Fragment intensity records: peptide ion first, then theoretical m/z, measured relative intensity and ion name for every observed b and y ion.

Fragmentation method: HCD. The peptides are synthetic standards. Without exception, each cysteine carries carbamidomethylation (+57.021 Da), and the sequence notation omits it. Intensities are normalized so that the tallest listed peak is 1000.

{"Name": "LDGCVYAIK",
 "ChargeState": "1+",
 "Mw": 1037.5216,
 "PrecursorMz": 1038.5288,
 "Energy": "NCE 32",
 "peak_mz": [147.113,260.197,286.140,331.234,446.170,494.297,545.239,593.366,708.302,753.396,779.339,810.418,892.423,925.445],
 "I": [60,60,40,340,210,880,200,170,230,30,1000,920,450,70],
 "label": ["y1","y2","b3","y3","b4","y4","b5","y5","b6","y6","b7","y7","b8","y8"]}

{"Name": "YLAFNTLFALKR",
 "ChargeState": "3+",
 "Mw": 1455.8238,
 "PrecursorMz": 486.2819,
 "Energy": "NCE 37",
 "peak_mz": [175.119,277.155,303.214,317.705,348.192,374.247,416.298,424.771,481.793,487.335,555.327,590.846,634.404,747.488,848.535,962.578,1109.647],
 "I": [300,190,90,50,50,30,120,40,70,370,50,30,1000,420,350,410,50],
 "label": ["y1","b2","y2","y5^2","b3","y6^2","y3","y7^2","y8^2","y4","y9^2","y10^2","y5","y6","y7","y8","y9"]}

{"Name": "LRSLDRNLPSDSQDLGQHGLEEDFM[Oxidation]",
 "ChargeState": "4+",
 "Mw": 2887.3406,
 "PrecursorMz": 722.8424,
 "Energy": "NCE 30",
 "peak_mz": [166.053,313.122,371.222,428.149,428.243,484.785,533.269,585.336,634.341,677.857,678.344,697.351,735.045,741.887,778.060,799.400,821.074,855.942,859.416,884.453,908.439,948.482,1017.012,1288.620],
 "I": [880,270,10,30,10,40,10,50,250,20,120,230,130,20,230,320,160,40,1000,50,160,160,50,20],
 "label": ["y1","y2","b6^2","y3","b7^2","b8^2","b14^3","b5","b11^2","b12^2","b18^3","b19^3","b20^3","b13^2","b21^3","b14^2","b22^3","b15^2","b23^3","b16^2","b24^3","b17^2","b18^2","b23^2"]}